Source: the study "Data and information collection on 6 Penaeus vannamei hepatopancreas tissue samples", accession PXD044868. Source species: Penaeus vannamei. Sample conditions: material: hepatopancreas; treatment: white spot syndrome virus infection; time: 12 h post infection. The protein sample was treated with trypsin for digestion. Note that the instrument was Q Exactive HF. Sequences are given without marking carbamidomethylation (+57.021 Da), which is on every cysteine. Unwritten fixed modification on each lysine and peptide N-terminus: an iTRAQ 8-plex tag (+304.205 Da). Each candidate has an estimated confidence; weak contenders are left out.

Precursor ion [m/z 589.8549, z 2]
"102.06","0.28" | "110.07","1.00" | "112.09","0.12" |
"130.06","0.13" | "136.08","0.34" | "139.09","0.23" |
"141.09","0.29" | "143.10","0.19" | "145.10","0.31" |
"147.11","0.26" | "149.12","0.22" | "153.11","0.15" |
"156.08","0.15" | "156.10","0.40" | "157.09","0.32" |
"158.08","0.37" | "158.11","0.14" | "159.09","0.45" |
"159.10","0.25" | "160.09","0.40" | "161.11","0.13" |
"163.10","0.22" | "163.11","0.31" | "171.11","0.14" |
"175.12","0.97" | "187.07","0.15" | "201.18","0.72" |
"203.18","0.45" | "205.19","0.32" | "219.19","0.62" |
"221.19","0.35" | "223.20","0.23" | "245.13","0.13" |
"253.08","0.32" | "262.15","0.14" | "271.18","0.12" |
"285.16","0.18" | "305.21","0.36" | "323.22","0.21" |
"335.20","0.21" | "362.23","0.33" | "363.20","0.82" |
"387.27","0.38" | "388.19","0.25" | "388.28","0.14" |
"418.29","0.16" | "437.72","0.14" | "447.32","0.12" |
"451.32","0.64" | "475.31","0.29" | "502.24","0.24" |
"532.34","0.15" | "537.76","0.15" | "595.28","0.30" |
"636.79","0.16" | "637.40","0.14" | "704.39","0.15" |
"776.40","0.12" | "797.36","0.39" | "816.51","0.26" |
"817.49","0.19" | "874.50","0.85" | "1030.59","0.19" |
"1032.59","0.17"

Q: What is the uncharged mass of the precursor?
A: 1177.695 Da = 2 × (m/z − 1.00728).

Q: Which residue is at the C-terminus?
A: Arginine, i.e. R.

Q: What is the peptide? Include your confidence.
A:
#1 GILLDTSR | 0.95

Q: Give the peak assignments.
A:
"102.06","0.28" [?] | "110.07","1.00" [?] | "112.09","0.12" [Imm-R-NH3] |
"130.06","0.13" [?] | "136.08","0.34" [?] | "139.09","0.23" [?] |
"141.09","0.29" [?] | "143.10","0.19" [?] | "145.10","0.31" [?] |
"147.11","0.26" [?] | "149.12","0.22" [?] | "153.11","0.15" [?] |
"156.08","0.15" [?] | "156.10","0.40" [?] | "157.09","0.32" [?] |
"158.08","0.37" [?] | "158.11","0.14" [?] | "159.09","0.45" [?] |
"159.10","0.25" [?] | "160.09","0.40" [?] | "161.11","0.13" [?] |
"163.10","0.22" [?] | "163.11","0.31" [?] | "171.11","0.14" [?] |
"175.12","0.97" [y1] | "187.07","0.15" [?] | "201.18","0.72" [?] |
"203.18","0.45" [?] | "205.19","0.32" [?] | "219.19","0.62" [?] |
"221.19","0.35" [?] | "223.20","0.23" [?] | "245.13","0.13" [y2-NH3] |
"253.08","0.32" [?] | "262.15","0.14" [y2] | "271.18","0.12" [?] |
"285.16","0.18" [?] | "305.21","0.36" [?] | "323.22","0.21" [?] |
"335.20","0.21" [?] | "362.23","0.33" [b1] | "363.20","0.82" [y3] |
"387.27","0.38" [?] | "388.19","0.25" [?] | "388.28","0.14" [?] |
"418.29","0.16" [?] | "437.72","0.14" [?] | "447.32","0.12" [a2] |
"451.32","0.64" [?] | "475.31","0.29" [b2] | "502.24","0.24" [?] |
"532.34","0.15" [?] | "537.76","0.15" [?] | "595.28","0.30" [?] |
"636.79","0.16" [?] | "637.40","0.14" [?] | "704.39","0.15" [y6] |
"776.40","0.12" [?] | "797.36","0.39" [?] | "816.51","0.26" [b5] |
"817.49","0.19" [y7] | "874.50","0.85" [?] | "1030.59","0.19" [?] |
"1032.59","0.17" [?]

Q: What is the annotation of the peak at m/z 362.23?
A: Ion: b1. m/z: 362.23. Corresponds to the first residue (G), charge 1+.

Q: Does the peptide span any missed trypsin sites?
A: Count: 0.

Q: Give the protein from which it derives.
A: beta-N-acetylhexosaminidase (C7M84_009852, A0A3R7SRF7), residues 219 to 226; the same sequence is also encoded elsewhere (other genes: 2).